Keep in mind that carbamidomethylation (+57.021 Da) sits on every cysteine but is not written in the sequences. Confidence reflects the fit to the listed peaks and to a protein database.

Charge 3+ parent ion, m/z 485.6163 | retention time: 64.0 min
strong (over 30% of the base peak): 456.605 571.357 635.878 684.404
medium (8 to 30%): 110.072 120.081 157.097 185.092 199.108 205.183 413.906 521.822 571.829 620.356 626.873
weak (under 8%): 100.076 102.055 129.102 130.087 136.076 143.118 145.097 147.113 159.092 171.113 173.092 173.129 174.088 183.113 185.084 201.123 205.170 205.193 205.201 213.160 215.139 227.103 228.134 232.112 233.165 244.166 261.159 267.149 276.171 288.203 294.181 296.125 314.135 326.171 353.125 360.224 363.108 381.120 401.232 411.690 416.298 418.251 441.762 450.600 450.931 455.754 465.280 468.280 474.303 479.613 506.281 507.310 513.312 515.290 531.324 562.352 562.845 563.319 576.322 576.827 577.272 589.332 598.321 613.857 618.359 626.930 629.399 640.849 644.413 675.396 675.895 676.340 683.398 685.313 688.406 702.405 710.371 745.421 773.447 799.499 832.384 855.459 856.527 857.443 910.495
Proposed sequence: SPEVLREIDRLK, confident
Mods: none | Calculated monoisotopic mass: 1453.8253 Da | Precursor mass error: +1.2 ppm | Matched intensity: 66% | Source protein: Envoplakin (EVPL, Q92817) | Taxon: Homo sapiens | Stretches of unproven order: none
Fragment ions: 635.878 (y10(2+)), 456.605 (y11(3+)), 571.357 (y9(2+)), 684.404 (y11(2+)), 626.873 (y10-H2O(2+)), 157.097 (a2), 521.822 (y8(2+)), 185.092 (b2), 199.108 (internal-PE-CO), 227.103 (internal-PE), 416.298 (y3), 129.102 (y1-H2O), 773.447 (y6), 147.113 (y1), 562.352 (y9-H2O(2+)), 562.845 (y9-NH3(2+)), 314.135 (b3), 675.895 (y11-NH3(2+)), 130.087 (y1-NH3), 465.280 (y7(2+)), 479.613 (precursor-H2O(3+)), 531.324 (y4), 513.312 (y4-H2O), 296.125 (b3-H2O), 102.055 (imm E), 326.171 (internal-PEV), 675.396 (y11-H2O(2+)), 644.413 (y5), 598.321 (b10(2+)), 213.160 (internal-VL)

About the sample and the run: Organism(s): Homo sapiens. Recorded for this sample: material: saliva; clinical group: healthy. The digestion used trypsin. Ions fragmented via HCD.